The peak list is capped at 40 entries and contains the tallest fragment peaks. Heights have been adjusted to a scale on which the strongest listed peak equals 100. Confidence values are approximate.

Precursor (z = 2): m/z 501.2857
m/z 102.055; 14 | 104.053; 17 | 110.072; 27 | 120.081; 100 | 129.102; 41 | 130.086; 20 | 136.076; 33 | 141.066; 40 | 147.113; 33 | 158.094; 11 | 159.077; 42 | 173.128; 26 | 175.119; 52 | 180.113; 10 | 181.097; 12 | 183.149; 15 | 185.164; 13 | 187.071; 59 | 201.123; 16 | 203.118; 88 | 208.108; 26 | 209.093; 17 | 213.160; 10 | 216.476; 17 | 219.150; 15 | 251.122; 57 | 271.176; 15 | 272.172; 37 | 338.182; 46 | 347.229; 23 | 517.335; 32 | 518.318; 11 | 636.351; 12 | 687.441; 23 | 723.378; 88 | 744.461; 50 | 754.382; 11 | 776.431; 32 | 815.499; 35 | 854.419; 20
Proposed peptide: ADAGGLGISIK
Confidence: almost certain, 99%
Lower-ranked matches: n/a
Calculated monoisotopic mass: 1000.5553 Da
Precursor mass error: +1.5 ppm
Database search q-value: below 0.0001
Protein: Alpha-1-syntrophin (SNTA1, Q13424)
Protein's organism: Homo sapiens
Assigned peaks: 129.10 (y1-H2O); 130.09 (y1-NH3); 147.11 (y1); 159.08 (a2); 187.07 (b2); 347.23 (y3); 517.34 (y5); 687.44 (y7); 744.46 (y8); 815.50 (y9)

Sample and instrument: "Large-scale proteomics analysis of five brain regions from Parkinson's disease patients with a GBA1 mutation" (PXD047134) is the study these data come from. The material is from Homo sapiens. Sample conditions: material: brain tissue; clinical group: idiopathic Parkinson's disease. Digestion was done with trypsin. Fragment spectra were generated by HCD and measured on Q Exactive HF.